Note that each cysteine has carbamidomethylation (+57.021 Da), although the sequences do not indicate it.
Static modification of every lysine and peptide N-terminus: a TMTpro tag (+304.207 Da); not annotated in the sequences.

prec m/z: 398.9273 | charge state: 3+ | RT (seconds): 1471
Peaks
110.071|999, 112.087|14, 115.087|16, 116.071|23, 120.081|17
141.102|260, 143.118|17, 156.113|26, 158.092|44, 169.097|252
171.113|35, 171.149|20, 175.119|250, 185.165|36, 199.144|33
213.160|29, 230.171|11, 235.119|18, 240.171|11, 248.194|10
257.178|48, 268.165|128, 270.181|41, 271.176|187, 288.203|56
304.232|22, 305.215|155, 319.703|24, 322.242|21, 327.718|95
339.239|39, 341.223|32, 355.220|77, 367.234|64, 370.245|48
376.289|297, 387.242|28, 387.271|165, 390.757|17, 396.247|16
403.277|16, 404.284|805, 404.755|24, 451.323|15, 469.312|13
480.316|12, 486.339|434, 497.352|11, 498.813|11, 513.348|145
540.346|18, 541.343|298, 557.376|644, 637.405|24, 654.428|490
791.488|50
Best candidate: VHPAVVIR, almost certain, 99%
Modified residues: only the fixed ones
Molecular formula: C49[13C]7H96N14[15N]2O12
Theoretical neutral mass: 1193.7569 Da
Explained intensity: 94%
Backbone bonds with an ion: 7 of 7
Taxon: Homo sapiens
Order not fixed by the main ion series: none
Peak identities: 175.119 -> y1, 288.203 -> y2, 387.271 -> y3, 486.339 -> y4, 557.376 -> y5, 654.428 -> y6, 327.718 -> y6^2, 791.488 -> y7, 396.247 -> y7^2, 404.284 -> b1, 541.343 -> b2, 271.176 -> b2^2, 319.703 -> b3^2, 355.220 -> b4^2, 404.755 -> b5^2, 158.092 -> y1-NH3, 370.245 -> y3-NH3, 469.312 -> y4-NH3, 540.346 -> y5-NH3, 637.405 -> y6-NH3, 376.289 -> a1, 513.348 -> a2, 141.102 -> int PA-CO, 143.118 -> int AV-CO, 169.097 -> int PA, 171.113 -> int AV, 171.149 -> int VV-CO, 185.165 -> int VI-CO, 199.144 -> int VV, 213.160 -> int VI, 235.119 -> int HP, 268.165 -> int PAV, 270.181 -> int AVV, 367.234 -> int PAVV, 480.316 -> int PAVVI, 110.071 -> imm(H), 112.087 -> imm(R-NH3), 305.215 -> tag ion

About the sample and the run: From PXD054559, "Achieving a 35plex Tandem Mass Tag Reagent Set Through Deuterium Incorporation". Organism(s): Homo sapiens. The sample: material: cells. The proteins underwent trypsin digestion. Fragmentation was carried out by HCD.